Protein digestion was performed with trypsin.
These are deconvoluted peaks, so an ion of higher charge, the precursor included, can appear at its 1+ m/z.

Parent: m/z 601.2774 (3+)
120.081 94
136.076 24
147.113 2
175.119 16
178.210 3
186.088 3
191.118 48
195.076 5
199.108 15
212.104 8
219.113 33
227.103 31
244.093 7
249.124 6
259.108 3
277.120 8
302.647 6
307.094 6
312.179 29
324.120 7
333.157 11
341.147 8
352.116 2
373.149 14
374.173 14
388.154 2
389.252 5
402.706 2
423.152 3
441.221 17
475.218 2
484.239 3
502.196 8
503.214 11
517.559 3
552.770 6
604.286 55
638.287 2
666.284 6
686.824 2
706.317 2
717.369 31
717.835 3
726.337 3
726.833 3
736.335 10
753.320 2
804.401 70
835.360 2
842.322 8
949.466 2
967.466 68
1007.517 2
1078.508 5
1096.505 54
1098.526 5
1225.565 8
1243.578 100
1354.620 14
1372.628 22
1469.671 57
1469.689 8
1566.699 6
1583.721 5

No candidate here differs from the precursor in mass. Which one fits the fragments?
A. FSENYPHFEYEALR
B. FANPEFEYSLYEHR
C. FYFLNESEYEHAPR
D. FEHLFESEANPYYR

Select B (FANPEFEYSLYEHR). How many b and y ions does each candidate match? 1 for A, 19 for B, 1 for C and 3 for D.

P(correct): 0.99
Peak identities: 1243.578 (y9) | 120.081 (Imm-F) | 804.401 (y6) | 967.466 (y7) | 1469.671 (y11) | 604.286 (y4) | 1096.505 (y8) | 191.118 (a2) | 219.113 (b2) | 717.369 (y5) | 227.103 (PE internal) | 312.179 (y2) | 136.076 (Imm-Y) | 1372.628 (y10) | 441.221 (y3) | 175.119 (y1) | 199.108 (PE-CO internal) | 1354.620 (y10-H2O) | 374.173 (PEF internal) | 503.214 (PEFE internal) | 333.157 (b3) | 1225.565 (y9-H2O) | 212.104 (NP internal) | 277.120 (EF internal) | 341.147 (NPE internal) | 249.124 (EF-CO internal) | 302.647 (y4++) | 666.284 (PEFEY internal) | 1566.699 (y12-NH3) | 1583.721 (y12) | 1078.508 (y8-H2O) | 259.108 (EF-H2O internal) | 484.239 (y7++) | 726.833 (y11-NH3++) | 726.337 (y11-H2O++) | 186.088 (AN internal) | 949.466 (y7-H2O) | 402.706 (y6++) | 706.317 (b6) | 835.360 (b7)